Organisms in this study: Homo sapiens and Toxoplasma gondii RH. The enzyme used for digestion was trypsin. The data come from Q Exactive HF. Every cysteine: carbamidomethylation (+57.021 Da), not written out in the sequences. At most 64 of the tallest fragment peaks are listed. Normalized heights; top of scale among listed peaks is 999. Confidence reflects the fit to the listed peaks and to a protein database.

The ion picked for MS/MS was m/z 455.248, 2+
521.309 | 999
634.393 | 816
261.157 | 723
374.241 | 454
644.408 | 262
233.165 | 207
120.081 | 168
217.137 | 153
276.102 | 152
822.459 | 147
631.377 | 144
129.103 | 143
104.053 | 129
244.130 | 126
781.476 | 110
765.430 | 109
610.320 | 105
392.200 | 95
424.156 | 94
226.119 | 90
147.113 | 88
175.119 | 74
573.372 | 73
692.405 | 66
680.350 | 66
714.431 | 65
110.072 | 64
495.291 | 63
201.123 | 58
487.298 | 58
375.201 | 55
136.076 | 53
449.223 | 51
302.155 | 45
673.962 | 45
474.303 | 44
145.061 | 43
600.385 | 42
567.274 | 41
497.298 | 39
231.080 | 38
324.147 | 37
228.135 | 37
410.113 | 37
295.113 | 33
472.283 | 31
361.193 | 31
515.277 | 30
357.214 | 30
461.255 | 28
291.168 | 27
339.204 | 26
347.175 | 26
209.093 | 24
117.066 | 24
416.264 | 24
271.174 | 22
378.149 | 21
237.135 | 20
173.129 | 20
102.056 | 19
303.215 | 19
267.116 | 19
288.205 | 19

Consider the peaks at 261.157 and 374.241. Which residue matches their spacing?
Peak-to-peak difference 113.084; matches leucine or isoleucine (L/I), residue mass 113.084.

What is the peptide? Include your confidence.
SGMIFINK
ID confidence: 99%

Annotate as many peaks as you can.
- 104.053: Imm-M
- 117.066: a(2)
- 120.081: Imm-F
- 129.103: y(1)-H2O
- 145.061: b(2)
- 147.113: y(1)
- 228.135: int. IN
- 244.130: y(2)-NH3
- 261.157: y(2)
- 276.102: b(3)
- 302.155: int. GMI
- 357.214: y(3)-NH3
- 374.241: y(3)
- 375.201: int. FIN
- 392.200: int. MIF
- 449.223: int. GMIF
- 521.309: y(4)
- 634.393: y(5)
- 765.430: y(6)
- 822.459: y(7)